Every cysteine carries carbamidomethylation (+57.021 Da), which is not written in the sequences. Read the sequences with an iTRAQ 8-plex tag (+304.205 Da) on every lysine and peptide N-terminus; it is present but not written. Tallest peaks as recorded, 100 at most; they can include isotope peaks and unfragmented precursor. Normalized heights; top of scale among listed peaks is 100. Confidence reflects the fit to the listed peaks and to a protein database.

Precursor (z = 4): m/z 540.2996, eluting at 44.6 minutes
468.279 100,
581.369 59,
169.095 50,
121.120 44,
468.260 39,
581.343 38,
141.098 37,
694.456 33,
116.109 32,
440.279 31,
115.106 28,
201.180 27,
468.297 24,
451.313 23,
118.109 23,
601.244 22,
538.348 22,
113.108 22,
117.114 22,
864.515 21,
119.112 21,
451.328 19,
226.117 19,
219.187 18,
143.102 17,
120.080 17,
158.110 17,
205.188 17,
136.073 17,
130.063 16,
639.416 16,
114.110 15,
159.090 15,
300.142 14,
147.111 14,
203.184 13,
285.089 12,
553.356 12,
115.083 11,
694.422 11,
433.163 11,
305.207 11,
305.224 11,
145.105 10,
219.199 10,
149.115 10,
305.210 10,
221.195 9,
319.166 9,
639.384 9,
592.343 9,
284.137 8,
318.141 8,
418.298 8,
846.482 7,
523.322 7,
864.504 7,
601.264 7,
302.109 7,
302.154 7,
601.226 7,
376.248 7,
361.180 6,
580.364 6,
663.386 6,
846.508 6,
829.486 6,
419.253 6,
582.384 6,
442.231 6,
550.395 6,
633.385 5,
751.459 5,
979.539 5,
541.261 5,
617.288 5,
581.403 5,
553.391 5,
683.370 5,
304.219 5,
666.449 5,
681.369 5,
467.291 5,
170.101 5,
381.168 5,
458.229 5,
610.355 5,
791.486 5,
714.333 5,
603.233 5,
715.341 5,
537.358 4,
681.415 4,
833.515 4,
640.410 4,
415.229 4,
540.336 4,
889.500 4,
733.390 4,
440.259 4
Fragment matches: y1+ +K at 451.313 | y2+ +S at 538.348 | y5+ +PQT at 864.504 | y6+ +D at 979.539 | b1+ +Y at 468.279 | b2+ +L at 581.369 | b3+ +L at 694.456 | b4+ +P at 791.486 | y5-H2O+ at 846.508 | a1+ at 440.279 | a2+ at 553.356 | a3+ at 666.449 | internal PAMWD at 601.244 | Imm-Y at 136.073 | Imm-W at 159.090 | reporter ion at 113.108 | reporter ion at 114.110 | reporter ion at 115.106 | reporter ion at 116.109 | reporter ion at 117.114 | reporter ion at 118.109 | reporter ion at 119.112 | reporter ion at 121.120
Peptide call: YLLPAMWDPQTSK (very high)
Modified residues: only the fixed ones
Molecular formula: C86[13C]14H156N22[15N]2O26S
Calculated mass: 2157.1754 Da
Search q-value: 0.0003
Measured neutral mass: 2157.169 Da

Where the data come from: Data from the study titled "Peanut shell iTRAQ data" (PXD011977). Organism: Arachis hypogaea. Experimental condition: run type: fraction series; material: shell; extract: high-pH reversed-phase peptide fraction; itraq channels: mixed treatment conditions. Proteins were proteolysed with trypsin. Tandem mass spectra were obtained on TripleTOF 5600.